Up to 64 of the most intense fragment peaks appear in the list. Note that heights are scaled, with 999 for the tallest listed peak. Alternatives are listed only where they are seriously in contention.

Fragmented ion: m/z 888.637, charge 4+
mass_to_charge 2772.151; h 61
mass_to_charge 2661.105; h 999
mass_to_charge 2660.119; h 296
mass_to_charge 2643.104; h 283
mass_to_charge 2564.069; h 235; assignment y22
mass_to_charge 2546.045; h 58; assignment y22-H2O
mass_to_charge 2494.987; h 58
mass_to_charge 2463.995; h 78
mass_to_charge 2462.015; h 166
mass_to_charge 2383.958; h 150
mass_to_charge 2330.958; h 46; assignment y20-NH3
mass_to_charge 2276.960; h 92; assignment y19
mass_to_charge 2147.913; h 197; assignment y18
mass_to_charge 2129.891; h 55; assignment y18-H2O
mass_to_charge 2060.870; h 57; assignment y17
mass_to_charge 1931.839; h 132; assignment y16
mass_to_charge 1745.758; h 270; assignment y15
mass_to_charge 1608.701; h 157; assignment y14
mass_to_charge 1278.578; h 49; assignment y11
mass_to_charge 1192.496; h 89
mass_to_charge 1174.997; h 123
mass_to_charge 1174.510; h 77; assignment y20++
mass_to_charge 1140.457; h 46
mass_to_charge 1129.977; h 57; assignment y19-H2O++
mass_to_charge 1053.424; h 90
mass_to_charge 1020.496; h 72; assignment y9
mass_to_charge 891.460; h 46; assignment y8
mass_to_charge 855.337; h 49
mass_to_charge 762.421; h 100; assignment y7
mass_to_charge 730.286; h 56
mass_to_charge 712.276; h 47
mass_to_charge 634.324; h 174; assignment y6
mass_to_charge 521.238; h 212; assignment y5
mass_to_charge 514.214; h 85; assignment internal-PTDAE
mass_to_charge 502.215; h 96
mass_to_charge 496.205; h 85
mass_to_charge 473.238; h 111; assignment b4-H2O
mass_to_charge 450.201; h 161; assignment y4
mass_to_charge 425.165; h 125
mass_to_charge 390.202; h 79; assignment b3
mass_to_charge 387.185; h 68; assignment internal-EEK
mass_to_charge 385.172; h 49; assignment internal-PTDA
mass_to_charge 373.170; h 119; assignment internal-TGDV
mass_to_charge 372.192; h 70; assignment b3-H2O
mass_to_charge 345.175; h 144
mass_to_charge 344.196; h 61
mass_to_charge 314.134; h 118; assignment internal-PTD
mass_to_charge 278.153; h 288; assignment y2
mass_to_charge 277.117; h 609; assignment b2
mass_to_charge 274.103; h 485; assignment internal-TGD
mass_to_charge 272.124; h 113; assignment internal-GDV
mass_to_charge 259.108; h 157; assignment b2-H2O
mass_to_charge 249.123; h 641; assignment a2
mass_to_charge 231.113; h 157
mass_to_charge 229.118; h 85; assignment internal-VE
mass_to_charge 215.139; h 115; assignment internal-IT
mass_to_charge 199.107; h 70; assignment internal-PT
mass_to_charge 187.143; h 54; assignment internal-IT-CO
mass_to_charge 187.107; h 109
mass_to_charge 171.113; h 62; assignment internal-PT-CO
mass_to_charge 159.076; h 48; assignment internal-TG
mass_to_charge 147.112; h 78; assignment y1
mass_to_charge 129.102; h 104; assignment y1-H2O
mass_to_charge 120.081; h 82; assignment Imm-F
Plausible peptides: {"EFITGDVEPTDAESEWHSENEEEEKLAGDMK": "99%"}
Formula: C150H223N37O61S | Calculated monoisotopic mass: 3550.5206 Da | Explained intensity: 64% | Cleavages seen: 19 of 30 | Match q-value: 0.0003 | Measured neutral mass: 3550.519 Da

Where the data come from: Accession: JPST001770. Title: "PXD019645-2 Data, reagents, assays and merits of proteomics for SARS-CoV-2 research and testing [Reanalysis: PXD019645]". Enzymatic digestion was performed using trypsin. Spectra from Orbitrap Fusion Lumos.